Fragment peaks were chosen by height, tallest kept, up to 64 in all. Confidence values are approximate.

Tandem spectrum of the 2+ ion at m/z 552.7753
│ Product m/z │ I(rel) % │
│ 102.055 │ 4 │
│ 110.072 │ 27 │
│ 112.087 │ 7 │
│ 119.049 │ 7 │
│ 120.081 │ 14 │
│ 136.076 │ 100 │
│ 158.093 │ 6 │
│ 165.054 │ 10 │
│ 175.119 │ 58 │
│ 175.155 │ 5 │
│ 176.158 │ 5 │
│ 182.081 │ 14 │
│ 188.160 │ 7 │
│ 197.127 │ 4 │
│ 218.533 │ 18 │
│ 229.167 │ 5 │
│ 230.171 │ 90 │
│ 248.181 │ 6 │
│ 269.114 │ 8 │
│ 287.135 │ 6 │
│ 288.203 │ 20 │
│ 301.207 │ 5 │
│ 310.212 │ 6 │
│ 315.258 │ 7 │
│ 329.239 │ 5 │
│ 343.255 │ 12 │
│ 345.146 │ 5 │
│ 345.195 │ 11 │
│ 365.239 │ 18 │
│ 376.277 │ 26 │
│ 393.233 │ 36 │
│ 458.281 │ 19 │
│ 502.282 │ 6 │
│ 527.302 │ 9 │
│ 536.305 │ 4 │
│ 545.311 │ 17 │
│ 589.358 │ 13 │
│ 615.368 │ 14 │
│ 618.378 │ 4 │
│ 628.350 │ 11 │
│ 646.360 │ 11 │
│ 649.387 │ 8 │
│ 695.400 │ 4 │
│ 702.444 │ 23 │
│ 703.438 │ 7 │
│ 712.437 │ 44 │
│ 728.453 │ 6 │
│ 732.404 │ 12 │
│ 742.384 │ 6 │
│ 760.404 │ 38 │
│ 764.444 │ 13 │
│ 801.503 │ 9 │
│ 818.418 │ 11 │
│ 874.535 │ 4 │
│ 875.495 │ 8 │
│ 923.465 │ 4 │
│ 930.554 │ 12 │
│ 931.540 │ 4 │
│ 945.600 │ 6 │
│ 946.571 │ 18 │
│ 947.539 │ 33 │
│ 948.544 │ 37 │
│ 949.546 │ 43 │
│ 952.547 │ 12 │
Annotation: 182.081 y1, 345.146 y2, 345.195 b1, 458.281 b2, 545.311 b3, 646.360 b4, 760.404 b5, 923.465 b6, 527.302 b3-18, 628.350 b4-18, 732.404 a5, 136.076 Imm-Y, 230.171 whole tag
Assignment: [TMT6plex]-DISTNYY
Probability: 99%
PTMs: a TMT 6/10/11-plex tag on the N-terminus
Molecular formula: C47[13C]4H74N9[15N]O17
Calculated monoisotopic mass: 1103.5338 Da
Precursor error: +2.0 ppm
Bonds covered: 6 of 6
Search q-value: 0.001
Source protein: Endoplasmin (Hsp90b1, Q66HD0)
Protein positions: 672-678
Organism: Rattus norvegicus
Neutral mass: 1103.536 Da
Peptide ends: one end was not made by the enzyme
Order taken from the database: none

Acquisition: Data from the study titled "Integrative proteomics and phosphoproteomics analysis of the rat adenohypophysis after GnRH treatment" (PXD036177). The sample was sourced from Rattus norvegicus. Recorded for this sample: material: adenohypophysis; multiplexed conditions: negative control and GnRH (gonadorelin) treated. Proteins were digested with trypsin. These are HCD spectra acquired on Q Exactive HF.